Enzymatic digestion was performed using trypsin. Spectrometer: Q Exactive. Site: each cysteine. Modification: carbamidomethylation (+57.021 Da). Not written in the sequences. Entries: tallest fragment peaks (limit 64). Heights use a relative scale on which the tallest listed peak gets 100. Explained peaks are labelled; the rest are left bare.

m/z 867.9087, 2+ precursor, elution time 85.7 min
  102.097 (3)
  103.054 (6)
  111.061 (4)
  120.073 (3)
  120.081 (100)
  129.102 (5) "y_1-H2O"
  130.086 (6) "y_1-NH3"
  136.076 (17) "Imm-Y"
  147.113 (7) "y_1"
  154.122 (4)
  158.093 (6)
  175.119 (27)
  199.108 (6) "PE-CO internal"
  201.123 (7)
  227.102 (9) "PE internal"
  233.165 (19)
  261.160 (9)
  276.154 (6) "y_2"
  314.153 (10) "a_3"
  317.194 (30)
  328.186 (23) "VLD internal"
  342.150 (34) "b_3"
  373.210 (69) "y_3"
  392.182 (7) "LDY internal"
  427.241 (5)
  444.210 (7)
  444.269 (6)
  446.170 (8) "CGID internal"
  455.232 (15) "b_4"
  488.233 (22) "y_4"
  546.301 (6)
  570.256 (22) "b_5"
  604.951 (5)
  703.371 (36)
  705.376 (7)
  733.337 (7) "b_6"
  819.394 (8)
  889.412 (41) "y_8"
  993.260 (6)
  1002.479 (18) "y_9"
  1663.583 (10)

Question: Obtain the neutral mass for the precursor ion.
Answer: Using (m/z − 1.00728) × 2, the mass is 1733.803 Da.

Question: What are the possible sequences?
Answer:
1. (pyro)-QMVLDYLACGIDPEK (99%)

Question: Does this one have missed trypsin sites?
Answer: None.

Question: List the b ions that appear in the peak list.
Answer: b3, b4, b5 and b6.

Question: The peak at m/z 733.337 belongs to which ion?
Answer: The peak at m/z 733.337 is the ion b_6, which here means the first 6 residues (QMVLDY), charge 1+.

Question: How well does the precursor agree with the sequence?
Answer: Calc. m/z 867.9075, error +1.4 ppm.